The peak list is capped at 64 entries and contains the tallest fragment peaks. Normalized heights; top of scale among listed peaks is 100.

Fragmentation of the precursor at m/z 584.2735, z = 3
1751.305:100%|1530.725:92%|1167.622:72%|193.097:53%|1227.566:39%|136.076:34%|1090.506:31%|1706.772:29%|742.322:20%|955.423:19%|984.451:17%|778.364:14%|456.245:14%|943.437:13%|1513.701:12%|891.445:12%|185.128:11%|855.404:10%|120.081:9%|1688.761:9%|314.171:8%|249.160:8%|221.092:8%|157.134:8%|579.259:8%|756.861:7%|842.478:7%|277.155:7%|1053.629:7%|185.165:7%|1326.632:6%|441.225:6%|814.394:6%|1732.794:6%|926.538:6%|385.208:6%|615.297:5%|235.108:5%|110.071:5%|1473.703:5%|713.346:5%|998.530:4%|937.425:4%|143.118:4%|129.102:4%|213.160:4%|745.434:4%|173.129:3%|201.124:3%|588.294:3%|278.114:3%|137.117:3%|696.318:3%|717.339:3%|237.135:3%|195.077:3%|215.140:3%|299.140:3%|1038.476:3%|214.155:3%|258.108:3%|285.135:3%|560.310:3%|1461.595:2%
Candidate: GYGFVHFETQEAAER[Label:13C(6)15N(4)]
Posterior probability: 0.99
Close rivals: nothing close
Modifications: a heavy SILAC label on R15
Molecular formula: C72[13C]6H109N17[15N]4O25
Precursor mass error: +0.0 ppm
Bonds covered: 12 of 14
Neutral mass: 1749.799 Da
Stretches of unproven order: G1-Y2, Q10-E11
Peak identities:
y13: 1530.725
a2: 193.097
y10: 1227.566
immonium Y: 136.076
y9: 1090.506
y4: 456.245
y8: 943.437
y13-NH3: 1513.701
y1: 185.128
immonium F: 120.081
y2: 314.171
b2: 221.092
y13-H2O++: 756.861
y11: 1326.632
GFVH internal: 441.225
y7: 814.394
y3: 385.208
immonium H: 110.071
y12: 1473.703
y6: 713.346
b8: 937.425
b3: 278.114
y6-NH3: 696.318
VH internal: 237.135
b9: 1038.476
QE internal: 258.108
HF internal: 285.135

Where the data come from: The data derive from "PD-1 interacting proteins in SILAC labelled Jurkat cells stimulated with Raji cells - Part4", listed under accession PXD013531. The sample under study is from Homo sapiens. Digested with trypsin. Measurements were performed with Orbitrap Fusion Lumos as the instrument. Note that fragments of known charge are reported as if singly charged.